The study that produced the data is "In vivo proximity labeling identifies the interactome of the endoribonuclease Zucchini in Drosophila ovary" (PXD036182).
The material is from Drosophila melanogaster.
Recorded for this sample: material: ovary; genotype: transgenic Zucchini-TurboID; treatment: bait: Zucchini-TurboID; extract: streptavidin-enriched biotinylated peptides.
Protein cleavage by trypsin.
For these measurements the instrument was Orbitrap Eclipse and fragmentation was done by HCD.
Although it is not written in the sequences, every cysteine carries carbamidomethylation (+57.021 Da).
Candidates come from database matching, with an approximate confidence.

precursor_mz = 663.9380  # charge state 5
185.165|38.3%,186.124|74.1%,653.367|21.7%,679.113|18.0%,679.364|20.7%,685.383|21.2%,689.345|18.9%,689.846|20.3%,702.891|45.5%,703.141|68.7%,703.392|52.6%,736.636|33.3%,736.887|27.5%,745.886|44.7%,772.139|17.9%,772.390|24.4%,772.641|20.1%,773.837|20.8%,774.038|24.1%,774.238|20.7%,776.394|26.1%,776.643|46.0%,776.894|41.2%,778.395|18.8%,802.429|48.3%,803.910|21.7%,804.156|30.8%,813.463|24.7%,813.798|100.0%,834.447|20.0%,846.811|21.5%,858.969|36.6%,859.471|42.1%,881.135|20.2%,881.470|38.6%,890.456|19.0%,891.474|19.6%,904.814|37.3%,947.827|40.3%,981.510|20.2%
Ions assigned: 881.14 is y22(3+); 904.81 is y23(3+) +A; 947.83 is y24(3+) +E; 981.51 is y25(3+) +T; 186.12 is a2; 881.47 is y22(3+) 13C
What it could be:
  NVCTEAGLFAIRAEREYVIQEDFMKAVR [0.60]
Precursor neutral mass: 3314.654 Da